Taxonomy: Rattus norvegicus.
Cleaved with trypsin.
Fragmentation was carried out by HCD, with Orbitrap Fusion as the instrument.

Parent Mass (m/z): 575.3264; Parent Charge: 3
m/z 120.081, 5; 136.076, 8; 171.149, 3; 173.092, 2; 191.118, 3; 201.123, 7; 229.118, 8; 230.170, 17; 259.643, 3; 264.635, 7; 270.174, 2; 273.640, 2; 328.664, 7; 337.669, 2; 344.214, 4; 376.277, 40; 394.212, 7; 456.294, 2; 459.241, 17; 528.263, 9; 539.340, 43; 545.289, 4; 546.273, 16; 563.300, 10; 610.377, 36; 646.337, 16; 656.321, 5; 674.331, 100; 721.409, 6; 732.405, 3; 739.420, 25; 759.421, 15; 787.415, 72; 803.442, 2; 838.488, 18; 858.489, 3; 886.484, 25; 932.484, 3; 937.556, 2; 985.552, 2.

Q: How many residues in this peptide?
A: Length: 11 residues.

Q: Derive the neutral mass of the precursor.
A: Multiplying (m/z − 1.00728) by 3 gives a neutral mass of 1722.957 Da.

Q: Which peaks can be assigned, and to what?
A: 376.277 y1; 539.340 y2; 270.174 y2++; 610.377 y3; 739.420 y4; 838.488 y5; 937.556 y6; 344.214 b1; 459.241 b2; 546.273 b3; 674.331 b4; 787.415 b5; 886.484 b6; 985.552 b7; 721.409 y4-H2O; 528.263 b3-H2O; 656.321 b4-H2O; 646.337 a4; 759.421 a5; 858.489 a6; 201.123 int VE-CO; 229.118 int VE; 136.076 Imm-Y; 230.170 tag ion

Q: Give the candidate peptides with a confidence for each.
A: [+229.1629]-NDSQLVVEAYK[+229.1629]
Certainty: almost certain, 99%

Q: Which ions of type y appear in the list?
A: y1, y2, y3, y4, y5 and y6.

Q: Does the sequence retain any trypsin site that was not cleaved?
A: No, none.

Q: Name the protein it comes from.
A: Formin-binding protein 1 (Fnbp1, Q8R511), residues 263 to 273.

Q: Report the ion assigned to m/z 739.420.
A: It is y4 at m/z 739.420: the last 4 residues (EAYK), charge 1+.